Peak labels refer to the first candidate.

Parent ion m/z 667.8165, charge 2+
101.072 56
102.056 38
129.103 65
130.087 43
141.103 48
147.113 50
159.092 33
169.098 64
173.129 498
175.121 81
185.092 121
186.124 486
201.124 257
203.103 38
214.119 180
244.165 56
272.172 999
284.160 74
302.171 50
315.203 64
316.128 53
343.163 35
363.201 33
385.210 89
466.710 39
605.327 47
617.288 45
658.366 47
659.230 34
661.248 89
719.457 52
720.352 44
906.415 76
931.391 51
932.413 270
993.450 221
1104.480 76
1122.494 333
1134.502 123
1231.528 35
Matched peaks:
  175.121 y1
  272.172 y2
  617.288 y5
  932.413 y7
  466.710 y7^2
  1134.502 y9
  201.124 b2
  302.171 b3
  284.160 b3-H2O
  385.210 b4-H2O
  173.129 a2
  185.092 int. TT-H2O
  203.103 int. TT
  316.128 int. PW(diox)
  661.248 int. PW(diox)TED
  102.056 E immonium
  159.092 W immonium
Peptide call: TVTTPW(diox)TEDPR (0.85)
Calculated mass: 1333.6150 Da; Intensity explained: 57%; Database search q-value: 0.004; Measured neutral mass: 1333.618 Da

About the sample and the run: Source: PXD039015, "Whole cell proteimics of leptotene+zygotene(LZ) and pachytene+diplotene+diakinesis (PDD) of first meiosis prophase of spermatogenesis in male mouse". Sample species: Mus musculus. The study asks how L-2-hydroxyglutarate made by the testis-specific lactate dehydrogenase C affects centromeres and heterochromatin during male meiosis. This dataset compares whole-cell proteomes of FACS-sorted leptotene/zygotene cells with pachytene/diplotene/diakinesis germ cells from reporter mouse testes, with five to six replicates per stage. The protein sample was treated with trypsin for digestion. MS2 spectra: HCD, acquired on Q Exactive Plus.